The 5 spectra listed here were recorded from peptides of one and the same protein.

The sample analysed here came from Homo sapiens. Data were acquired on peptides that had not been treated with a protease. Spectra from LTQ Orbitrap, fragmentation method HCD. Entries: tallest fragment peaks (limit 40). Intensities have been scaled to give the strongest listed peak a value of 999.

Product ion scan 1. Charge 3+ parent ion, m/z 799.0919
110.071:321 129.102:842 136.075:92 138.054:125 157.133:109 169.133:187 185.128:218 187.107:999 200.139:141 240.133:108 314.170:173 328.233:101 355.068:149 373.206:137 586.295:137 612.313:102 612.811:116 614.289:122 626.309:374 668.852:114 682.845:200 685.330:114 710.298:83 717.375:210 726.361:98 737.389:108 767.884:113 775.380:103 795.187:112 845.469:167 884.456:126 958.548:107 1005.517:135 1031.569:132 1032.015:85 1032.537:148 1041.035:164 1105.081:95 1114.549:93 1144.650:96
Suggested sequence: LAEYHAKATEHLSTLSEKAKPA (0.99)
Fragment annotation:
187.11  y2+
626.31  b11++
110.07  imm(H)
185.13  b2+
682.85  b12++
314.17  b3+
1041.04  b19++
200.14  internal-AK
586.30  a5+
1005.52  b18++
1031.57  y10+
884.46  b8+
614.29  b5+
685.33  b6+
767.88  b14-H2O++
157.13  a2+
328.23  internal-KAK
726.36  b13++
1144.65  y11+
1105.08  b20++
1114.55  b10+
136.08  imm(Y)
1032.02  b19-H2O++

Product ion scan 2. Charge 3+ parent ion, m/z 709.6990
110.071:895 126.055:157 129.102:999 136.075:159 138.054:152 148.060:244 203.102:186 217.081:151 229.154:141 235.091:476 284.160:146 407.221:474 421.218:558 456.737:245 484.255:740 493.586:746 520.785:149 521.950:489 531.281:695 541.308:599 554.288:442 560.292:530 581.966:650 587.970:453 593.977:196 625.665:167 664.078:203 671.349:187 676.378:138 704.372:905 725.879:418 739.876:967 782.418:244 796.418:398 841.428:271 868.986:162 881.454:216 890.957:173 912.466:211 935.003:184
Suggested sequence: ARLAEYHAKATEHLSTLSE (0.99)
Fragment annotation:
739.88  b13++
704.37  b6+
110.07  imm(H)
541.31  b5+
421.22  b7++
235.09  y2+
796.42  b14++
841.43  b7+
456.74  b8++
148.06  y1+
881.45  b16-H2O++
912.47  b8+
671.35  b12++
136.08  imm(Y)
217.08  y2-H2O+
520.79  b9++
676.38  a6+

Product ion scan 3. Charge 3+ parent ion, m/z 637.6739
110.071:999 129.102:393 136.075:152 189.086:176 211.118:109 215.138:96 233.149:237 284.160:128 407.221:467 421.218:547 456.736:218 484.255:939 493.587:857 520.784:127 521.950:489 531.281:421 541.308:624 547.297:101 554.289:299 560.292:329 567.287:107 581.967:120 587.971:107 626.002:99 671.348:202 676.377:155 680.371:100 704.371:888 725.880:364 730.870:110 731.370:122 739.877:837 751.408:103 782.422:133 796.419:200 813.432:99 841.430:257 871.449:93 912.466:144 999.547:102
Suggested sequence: ARLAEYHAKATEHLSTL (0.99)
Fragment annotation:
110.07  imm(H)
704.37  b6+
739.88  b13++
541.31  b5+
421.22  b7++
841.43  b7+
233.15  y2+
456.74  b8++
671.35  b12++
796.42  b14++
189.09  internal-ST
676.38  a6+
136.08  imm(Y)
912.47  b8+
520.78  b9++
731.37  b13-NH3++
730.87  b13-H2O++
211.12  b2-NH3+
999.55  y9+
547.30  b10-H2O++
813.43  a7+
215.14  y2-H2O+
871.45  y8+

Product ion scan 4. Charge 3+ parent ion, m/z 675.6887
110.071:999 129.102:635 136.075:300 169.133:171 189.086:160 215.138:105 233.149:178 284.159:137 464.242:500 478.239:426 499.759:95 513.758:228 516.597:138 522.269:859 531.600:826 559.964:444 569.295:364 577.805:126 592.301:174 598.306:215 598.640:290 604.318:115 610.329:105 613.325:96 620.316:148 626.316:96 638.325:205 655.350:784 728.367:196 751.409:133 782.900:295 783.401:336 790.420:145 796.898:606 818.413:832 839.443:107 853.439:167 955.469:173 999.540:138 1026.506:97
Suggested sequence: GGARLAEYHAKATEHLSTL (0.99)
Fragment annotation:
110.07  imm(H)
818.41  b8+
655.35  b7+
796.90  b15++
478.24  b9++
569.30  b11-NH3++
136.08  imm(Y)
513.76  b10++
638.33  b7-NH3+
728.37  b14++
233.15  y2+
955.47  b9+
853.44  b16++
189.09  internal-ST
790.42  a8+
999.54  y9+
577.81  b11++
604.32  y11++
215.14  y2-H2O+
1026.51  b10+
613.33  b12++

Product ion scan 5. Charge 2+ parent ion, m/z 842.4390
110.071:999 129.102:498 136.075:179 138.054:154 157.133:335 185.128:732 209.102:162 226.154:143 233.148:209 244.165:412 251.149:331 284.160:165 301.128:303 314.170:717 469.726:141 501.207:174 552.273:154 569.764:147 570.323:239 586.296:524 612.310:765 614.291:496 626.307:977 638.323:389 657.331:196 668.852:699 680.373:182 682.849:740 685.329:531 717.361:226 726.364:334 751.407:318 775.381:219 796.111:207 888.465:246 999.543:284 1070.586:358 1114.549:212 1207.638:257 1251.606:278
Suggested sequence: LAEYHAKATEHLSTL (0.99)
Fragment annotation:
110.07  imm(H)
626.31  b11++
682.85  b12++
185.13  b2+
314.17  b3+
685.33  b6+
586.30  a5+
614.29  b5+
1070.59  y10+
157.13  a2+
726.36  b13++
251.15  internal-HL
301.13  internal-YH
999.54  y9+
1251.61  b11+
1207.64  y11+
570.32  y5+
717.36  b13-H2O++
1114.55  b10+
233.15  y2+
657.33  a6+
136.08  imm(Y)
501.21  internal-AEYH
209.10  internal-HA

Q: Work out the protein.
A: Apolipoprotein A-I (APOA1, P02647).

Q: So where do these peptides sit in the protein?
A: GGARLAEYHAKATEHLSTL (209-227), ARLAEYHAKATEHLSTL (211-227), ARLAEYHAKATEHLSTLSE (211-229), LAEYHAKATEHLSTL (213-227), LAEYHAKATEHLSTLSEKAKPA (213-234).

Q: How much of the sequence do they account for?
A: The sequence coverage is 26 of 267 residues, equal to 10%.